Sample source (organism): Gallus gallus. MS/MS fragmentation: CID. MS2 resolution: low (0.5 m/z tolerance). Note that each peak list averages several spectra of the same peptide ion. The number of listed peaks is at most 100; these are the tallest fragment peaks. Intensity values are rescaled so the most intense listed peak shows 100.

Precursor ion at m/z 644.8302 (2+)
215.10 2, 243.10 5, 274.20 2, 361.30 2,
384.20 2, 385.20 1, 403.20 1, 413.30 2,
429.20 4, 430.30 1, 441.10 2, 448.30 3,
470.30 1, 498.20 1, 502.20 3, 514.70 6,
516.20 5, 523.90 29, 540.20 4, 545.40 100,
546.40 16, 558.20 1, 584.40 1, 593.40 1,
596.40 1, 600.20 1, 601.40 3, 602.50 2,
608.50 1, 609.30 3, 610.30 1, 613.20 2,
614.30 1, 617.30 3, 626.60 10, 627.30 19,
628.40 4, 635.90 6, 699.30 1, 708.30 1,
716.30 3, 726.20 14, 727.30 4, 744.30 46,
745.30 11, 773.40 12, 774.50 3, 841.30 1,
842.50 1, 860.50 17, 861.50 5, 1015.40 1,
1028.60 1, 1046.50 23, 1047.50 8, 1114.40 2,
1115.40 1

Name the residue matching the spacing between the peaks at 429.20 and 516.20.
Gap 87.00: serine (S), residue mass 87.03.

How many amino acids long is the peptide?
11 residues long.

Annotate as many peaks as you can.
274.20 → y2 +VR
448.30 → y4 +SS
545.40 → y5 +P
773.40 → y7 +EV
860.50 → y8 +S
1046.50 → y9 +W
523.90 → y9^2
243.10 → b2 +LE
429.20 → b3 +W
516.20 → b4 +S
744.30 → b6 +EV
1114.40 → b10
514.70 → y9-H2O^2
726.20 → b6-H2O
617.30 → a5
716.30 → a6
627.30 → b5-H2O or y6-NH3
635.90 → precursor-H2O^2
546.40 → y5 iso1
727.30 → b6-H2O iso1
745.30 → b6 iso1
774.50 → y7 iso1
861.50 → y8 iso1
1047.50 → y9 iso1
1115.40 → b10 iso1

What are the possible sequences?
LEWSEVPSSVR 0.99

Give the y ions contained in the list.
y2, y4, y5, y7, y8 and y9.

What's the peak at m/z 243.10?
Identity of m/z 243.10: b2 - the first 2 residues (LE), charge 1+.

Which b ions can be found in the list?
b2, b3, b4, b6 and b10.

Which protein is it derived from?
Vitellogenin-3 (Fragments) (VTG3, Q91025), residues 333 to 343.